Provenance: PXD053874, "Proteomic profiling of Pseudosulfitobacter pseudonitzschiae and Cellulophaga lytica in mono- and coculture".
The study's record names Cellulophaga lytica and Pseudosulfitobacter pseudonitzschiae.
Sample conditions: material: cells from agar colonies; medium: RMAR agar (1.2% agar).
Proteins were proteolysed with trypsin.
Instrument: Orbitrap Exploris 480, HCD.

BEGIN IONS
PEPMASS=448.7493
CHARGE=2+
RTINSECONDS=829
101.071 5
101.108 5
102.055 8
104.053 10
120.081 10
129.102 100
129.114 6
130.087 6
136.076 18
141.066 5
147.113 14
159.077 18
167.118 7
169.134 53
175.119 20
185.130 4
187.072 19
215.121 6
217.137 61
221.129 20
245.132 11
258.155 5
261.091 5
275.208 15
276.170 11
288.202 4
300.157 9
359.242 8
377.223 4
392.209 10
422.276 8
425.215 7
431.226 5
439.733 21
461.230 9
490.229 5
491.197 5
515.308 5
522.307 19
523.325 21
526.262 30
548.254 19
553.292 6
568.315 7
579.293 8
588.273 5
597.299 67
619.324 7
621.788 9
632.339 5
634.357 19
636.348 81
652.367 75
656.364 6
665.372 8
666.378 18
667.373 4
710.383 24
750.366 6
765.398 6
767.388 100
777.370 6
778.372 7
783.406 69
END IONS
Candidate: LMETFKK (confidence 0.99)
Monoisotopic mass: 895.4837 Da
Precursor error: +0.4 ppm
Intensity explained: 38%
Cleavages seen: 6 of 6
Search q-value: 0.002
Measured neutral mass: 895.484 Da
Order taken from the database: none
Labelled peaks: 101.108 is Imm-K | 102.055 is Imm-E | 104.053 is Imm-M | 120.081 is Imm-F | 129.102 is y1-H2O | 130.087 is y1-NH3 | 147.113 is y1 | 217.137 is a2 | 245.132 is b2 | 275.208 is y2 | 392.209 is y6 2+ | 422.276 is y3 | 523.325 is y4 | 634.357 is y5-H2O | 652.367 is y5 | 765.398 is y6-H2O | 783.406 is y6